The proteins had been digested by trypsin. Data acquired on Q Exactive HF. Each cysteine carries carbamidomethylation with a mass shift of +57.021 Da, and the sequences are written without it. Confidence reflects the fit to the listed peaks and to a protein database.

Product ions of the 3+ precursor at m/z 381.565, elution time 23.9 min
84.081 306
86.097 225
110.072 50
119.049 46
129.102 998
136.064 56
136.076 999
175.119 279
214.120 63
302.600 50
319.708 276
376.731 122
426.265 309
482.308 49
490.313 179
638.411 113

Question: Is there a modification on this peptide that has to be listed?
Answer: No modification to report.

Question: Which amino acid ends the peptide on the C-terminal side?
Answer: Arginine, i.e. R.

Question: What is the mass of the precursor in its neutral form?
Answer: Result 1141.673 Da; calc: (m/z − 1.00728) × 3.

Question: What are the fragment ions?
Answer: 136.076 Imm-Y, 426.265 y7++, 84.081 Imm-K-NH3, 175.119 y1, 319.708 y5++, 86.097 Imm-L/I, 490.313 y8++, 376.731 y6++, 638.411 y5, 214.120 int(VN)

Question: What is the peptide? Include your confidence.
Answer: YKVNPPLRR
Reliability: almost certain, 99%

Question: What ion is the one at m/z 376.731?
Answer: Ion: y6++. m/z: 376.731. Corresponds to the last 6 residues (NPPLRR), charge 2+.

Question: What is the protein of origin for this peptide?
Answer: Dihydroorotase (pyrC, A0AAD3X5H9, Microbacterium maritypicum), residues 274 to 282; number of other genes with the same peptide: 2.

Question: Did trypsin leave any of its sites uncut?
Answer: Count: 2. Location: after K2 and R8.